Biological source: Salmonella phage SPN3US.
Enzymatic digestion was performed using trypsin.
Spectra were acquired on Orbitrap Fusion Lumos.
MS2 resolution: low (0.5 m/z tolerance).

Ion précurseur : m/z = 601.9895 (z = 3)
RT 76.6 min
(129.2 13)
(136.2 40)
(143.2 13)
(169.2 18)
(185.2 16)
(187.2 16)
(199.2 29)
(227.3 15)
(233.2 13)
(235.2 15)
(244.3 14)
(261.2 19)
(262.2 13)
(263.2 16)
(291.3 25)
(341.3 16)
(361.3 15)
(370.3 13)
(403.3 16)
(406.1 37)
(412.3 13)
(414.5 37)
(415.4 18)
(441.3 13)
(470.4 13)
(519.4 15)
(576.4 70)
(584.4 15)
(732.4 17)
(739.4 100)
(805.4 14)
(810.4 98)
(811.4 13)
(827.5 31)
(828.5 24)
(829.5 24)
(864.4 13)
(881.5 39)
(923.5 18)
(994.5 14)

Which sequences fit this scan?
LLNEPTAAAIAYGLDSGK
ID confidence: 99%
Other candidates: none close

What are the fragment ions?
129.2: y1-H2O, 136.2: imm. Y, 199.2: a2, 227.3: b2, 291.3: y3, 341.3: b3, 370.3: y7^2 or b7^2, 406.1: y4, 441.3: b9^2, 470.4: b4, 519.4: y5, 576.4: y6, 732.4: y15^2, 739.4: y7 or b7, 810.4: y8 or b8, 829.5: b17^2, 864.4: b9-NH3, 881.5: b9, 923.5: y9, 994.5: y10 or b10